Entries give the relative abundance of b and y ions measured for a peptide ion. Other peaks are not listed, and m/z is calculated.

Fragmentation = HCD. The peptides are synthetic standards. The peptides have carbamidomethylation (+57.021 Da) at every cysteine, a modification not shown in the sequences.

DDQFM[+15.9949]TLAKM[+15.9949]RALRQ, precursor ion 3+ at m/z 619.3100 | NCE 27
231.06: 80 b2,
359.12: 100 b3,
459.77: 20 y7²⁺,
495.29: 40 y8²⁺,
506.19: 30 b4,
551.83: 30 y9²⁺,
602.35: 100 y10²⁺,
675.87: 90 y11²⁺,
749.41: 100 y12²⁺,
813.43: 20 y13²⁺

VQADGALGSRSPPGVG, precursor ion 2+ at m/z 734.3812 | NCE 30
175.11: 4 y2,
228.13: 100 b2,
299.17: 26 b3,
329.18: 14 y4,
414.20: 15 b4,
426.23: 45 y5,
471.22: 4 b5,
513.27: 9 y6,
521.77: 4 b11²⁺,
542.26: 11 b6,
570.29: 4 b12²⁺,
647.33: 10 b14²⁺,
655.34: 6 b7,
669.37: 10 y7,
684.85: 6 y15²⁺,
696.87: 8 b15²⁺,
756.40: 15 y8,
813.42: 94 y9,
926.51: 57 y10,
955.50: 12 b10,
997.54: 14 y11,
1042.53: 22 b11,
1054.56: 48 y12,
1169.59: 38 y13,
1240.63: 92 y14,
1293.65: 4 b14

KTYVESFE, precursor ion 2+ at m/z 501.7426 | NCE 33
148.06: 100 y1,
230.15: 5 b2,
295.13: 36 y2,
382.16: 2 y3,
393.21: 5 b3,
428.22: 2 b7²⁺,
492.28: 14 b4,
621.32: 16 b5,
708.36: 30 b6,
855.42: 8 b7

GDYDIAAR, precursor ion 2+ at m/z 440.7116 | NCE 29
173.06: 16 b2,
175.12: 15 y1,
215.64: 2 y4²⁺,
246.16: 12 y2,
317.19: 64 y3,
336.12: 5 b3,
354.69: 7 y6²⁺,
430.28: 84 y4,
451.15: 8 b4,
545.30: 100 y5,
564.23: 1 b5,
708.37: 45 y6

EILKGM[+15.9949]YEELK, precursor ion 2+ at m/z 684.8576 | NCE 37
147.11: 75 y1,
243.13: 100 b2,
260.20: 68 y2,
356.22: 5 b3,
389.24: 20 y3,
507.25: 26 y8²⁺,
518.28: 12 y4,
541.33: 7 b5,
563.79: 13 y9²⁺,
681.35: 17 y5,
688.37: 5 b6,
885.40: 50 y7,
1013.50: 21 y8,
1109.52: 5 b9,
1126.58: 12 y9

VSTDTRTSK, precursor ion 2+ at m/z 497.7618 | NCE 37
147.11: 29 y1,
187.11: 25 b2,
234.14: 5 y2,
296.67: 15 y5²⁺,
335.19: 7 y3,
354.19: 3 y6²⁺,
404.71: 21 y7²⁺,
448.23: 40 y8²⁺,
491.29: 4 y4,
592.34: 100 y5,
707.37: 38 y6,
808.42: 56 y7,
848.41: 4 b8,
895.45: 97 y8

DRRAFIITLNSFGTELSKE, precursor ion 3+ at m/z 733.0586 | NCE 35
148.06: 30 y1,
276.16: 27 y2,
363.19: 18 y3,
380.22: 5 b6²⁺,
428.24: 3 b3,
436.76: 4 b7²⁺,
476.27: 4 y4,
487.28: 9 b8²⁺,
543.82: 7 b9²⁺,
600.85: 13 b10²⁺,
644.36: 19 b11²⁺,
717.90: 8 b12²⁺,
746.41: 19 b13²⁺,
759.43: 3 b6,
763.38: 8 y7,
796.93: 14 b14²⁺,
861.45: 100 b15²⁺,
910.45: 4 y8,
917.99: 26 b16²⁺,
961.51: 27 b17²⁺,
1025.56: 5 b18²⁺

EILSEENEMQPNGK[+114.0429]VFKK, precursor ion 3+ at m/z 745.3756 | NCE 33
147.11: 8 y1,
243.13: 28 b2,
275.21: 9 y2,
356.22: 3 b3,
422.28: 10 y3,
516.30: 13 y8²⁺,
521.34: 7 y4,
645.85: 4 y10²⁺,
710.37: 4 y11²⁺,
763.48: 2 y5,
767.40: 9 y12²⁺,
815.38: 2 b7,
820.50: 9 y6,
831.92: 9 y13²⁺,
896.44: 8 y14²⁺,
934.55: 5 y7,
939.95: 20 y15²⁺,
996.50: 13 y16²⁺,
1031.60: 100 y8,
1159.66: 9 y9,
1290.70: 11 y10,
1419.74: 3 y11,
1533.78: 3 y12

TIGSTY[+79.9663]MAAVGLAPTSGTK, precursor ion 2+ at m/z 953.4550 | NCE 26
147.11: 4 y1,
215.14: 4 b2,
272.16: 4 b3,
305.18: 4 y3,
590.31: 50 y6,
661.35: 43 y7,
774.44: 6 y8,
831.46: 100 y9,
834.31: 4 b7,
930.53: 35 y10,
976.38: 6 b9,
1001.56: 43 y11,
1072.60: 25 y12,
1075.45: 13 b10,
1203.64: 19 y13,
1316.60: 4 b13,
1446.67: 7 y14,
1691.77: 5 y17

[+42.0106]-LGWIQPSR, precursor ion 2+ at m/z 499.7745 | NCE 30
175.12: 10 y1,
213.12: 8 b2,
300.68: 4 y5²⁺,
359.20: 52 y3,
393.72: 7 y6²⁺,
399.20: 28 b3,
487.26: 58 y4,
512.29: 5 b4,
600.35: 100 y5,
786.43: 5 y6,
843.45: 24 y7